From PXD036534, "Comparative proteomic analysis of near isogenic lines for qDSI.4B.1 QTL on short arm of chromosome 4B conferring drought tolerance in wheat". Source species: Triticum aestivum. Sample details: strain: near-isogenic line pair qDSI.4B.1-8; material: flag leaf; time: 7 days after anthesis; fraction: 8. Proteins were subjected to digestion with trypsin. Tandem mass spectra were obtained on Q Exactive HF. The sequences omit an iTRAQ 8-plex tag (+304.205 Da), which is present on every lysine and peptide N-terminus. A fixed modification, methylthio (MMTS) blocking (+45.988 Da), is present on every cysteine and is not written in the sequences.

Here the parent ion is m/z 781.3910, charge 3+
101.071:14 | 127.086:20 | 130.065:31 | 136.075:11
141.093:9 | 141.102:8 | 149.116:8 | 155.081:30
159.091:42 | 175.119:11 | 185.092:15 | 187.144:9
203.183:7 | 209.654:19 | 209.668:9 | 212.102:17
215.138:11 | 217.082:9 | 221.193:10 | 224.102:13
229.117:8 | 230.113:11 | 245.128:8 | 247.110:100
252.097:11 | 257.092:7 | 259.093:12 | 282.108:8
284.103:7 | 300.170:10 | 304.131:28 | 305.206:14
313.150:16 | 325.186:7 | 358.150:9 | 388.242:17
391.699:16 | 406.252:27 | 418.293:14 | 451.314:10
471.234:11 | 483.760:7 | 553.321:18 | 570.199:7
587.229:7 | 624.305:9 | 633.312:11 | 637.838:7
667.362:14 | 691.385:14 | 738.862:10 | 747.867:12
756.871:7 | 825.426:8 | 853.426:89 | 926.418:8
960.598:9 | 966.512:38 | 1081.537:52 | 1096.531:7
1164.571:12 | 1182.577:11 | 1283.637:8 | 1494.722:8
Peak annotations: Q immonium = 101.071 | int. GP-CO = 127.086 | int. GP = 155.081 | W immonium = 159.091 | int. TI-CO = 187.144 | int. TQ-H2O = 212.102 | int. TI = 215.138 | int. DT = 217.082 | int. LD = 229.117 | int. TQ = 230.113 | y(2) = 247.110 | int. IW = 300.170 | y(3) = 304.131 | int. WNG = 358.150 | b(1) = 406.252 | int. IWNG = 471.234 | b(2) = 553.321 | y(5)-NH3 = 587.229 | b(3) = 667.362 | b(5) = 853.426 | b(6) = 966.512 | b(7) = 1081.537 | b(8)-H2O = 1164.571 | b(8) = 1182.577 | b(9) = 1283.637 | b(11)-H2O = 1494.722
Sequences that fit: {"TFNDALDTTQTIIWNGPM": 0.99}
Formula: C97[13C]7H160N25[15N]O33S
Calculated monoisotopic mass: 2341.1567 Da
Precursor error: -2.4 ppm
Cleavages seen: 10 of 17
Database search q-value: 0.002
Neutral mass: 2341.151 Da
Peptide ends: one end was not made by the enzyme
Residues the ladder does not order: D4-A5, Q10-N15, P17-M18